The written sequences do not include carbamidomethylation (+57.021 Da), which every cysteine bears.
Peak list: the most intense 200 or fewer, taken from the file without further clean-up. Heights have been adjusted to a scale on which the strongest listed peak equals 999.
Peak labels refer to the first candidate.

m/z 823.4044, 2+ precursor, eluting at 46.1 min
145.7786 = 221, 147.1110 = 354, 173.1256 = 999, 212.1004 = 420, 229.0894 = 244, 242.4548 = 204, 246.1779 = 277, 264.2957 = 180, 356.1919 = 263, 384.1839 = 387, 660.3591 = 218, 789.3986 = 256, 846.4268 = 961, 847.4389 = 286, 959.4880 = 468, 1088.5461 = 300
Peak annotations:
147.1110  y1+
246.1779  y2+
660.3591  y6+
789.3986  y7+
846.4268  y8+
1088.5461  y10+
173.1256  a2+
229.0894  internal NN
Interpretation: SINNEELGEGDNKVK
Assignment confidence: fairly high, 90%
Mods: none
Elemental formula: C67H112N20O28
Monoisotopic mass: 1644.7955 Da
Error: -0.8 ppm
Share of listed intensity explained: 60%

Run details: The sample: organism: Nicotiana benthamiana. Digestion: trypsin. Instrument: Orbitrap Exploris 480 (fragmentation by HCD).